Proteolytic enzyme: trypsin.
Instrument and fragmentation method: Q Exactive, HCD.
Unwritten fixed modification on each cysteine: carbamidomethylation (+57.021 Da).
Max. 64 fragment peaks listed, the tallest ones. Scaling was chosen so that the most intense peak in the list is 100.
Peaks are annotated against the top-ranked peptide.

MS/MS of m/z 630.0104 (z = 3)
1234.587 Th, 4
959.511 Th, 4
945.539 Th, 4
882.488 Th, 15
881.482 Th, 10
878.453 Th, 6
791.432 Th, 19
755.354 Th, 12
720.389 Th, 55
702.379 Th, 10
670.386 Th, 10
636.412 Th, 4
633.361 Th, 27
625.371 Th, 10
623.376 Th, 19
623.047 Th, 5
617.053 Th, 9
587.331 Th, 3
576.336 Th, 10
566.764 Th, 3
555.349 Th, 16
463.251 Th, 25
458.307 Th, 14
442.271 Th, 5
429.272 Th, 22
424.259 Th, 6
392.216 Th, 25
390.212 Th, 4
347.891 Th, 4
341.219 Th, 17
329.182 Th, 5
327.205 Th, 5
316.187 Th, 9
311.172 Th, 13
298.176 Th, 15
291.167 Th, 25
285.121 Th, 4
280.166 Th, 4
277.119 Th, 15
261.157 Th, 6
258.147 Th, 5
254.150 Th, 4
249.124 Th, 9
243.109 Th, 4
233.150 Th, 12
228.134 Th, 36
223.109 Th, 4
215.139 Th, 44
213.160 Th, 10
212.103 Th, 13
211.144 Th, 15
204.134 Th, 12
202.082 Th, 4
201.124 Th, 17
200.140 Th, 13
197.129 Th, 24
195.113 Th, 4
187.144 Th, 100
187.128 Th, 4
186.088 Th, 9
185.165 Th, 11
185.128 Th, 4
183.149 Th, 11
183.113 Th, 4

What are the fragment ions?
204.134	y2
291.167	y3
392.216	y4
463.251	y5
576.336	y6
633.361	y7
720.389	y8
791.432	y9
878.453	y10
1234.587	y14
215.139	b2
442.271	b4
555.349	b5
702.379	y8-H2O
197.129	b2-H2O
424.259	b4-H2O
636.412	b6-H2O
187.144	a2
185.128	internal LA
185.165	internal LV-CO
186.088	internal NA
200.140	internal LN-CO
202.082	internal NS
213.160	internal LV
228.134	internal LN
243.109	internal NAG
258.147	internal SGL
327.205	internal NLV
329.182	internal ASGL
341.219	internal ILN

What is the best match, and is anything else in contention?
  TILNLVNAGNSASGLATSGK (prob. 98%)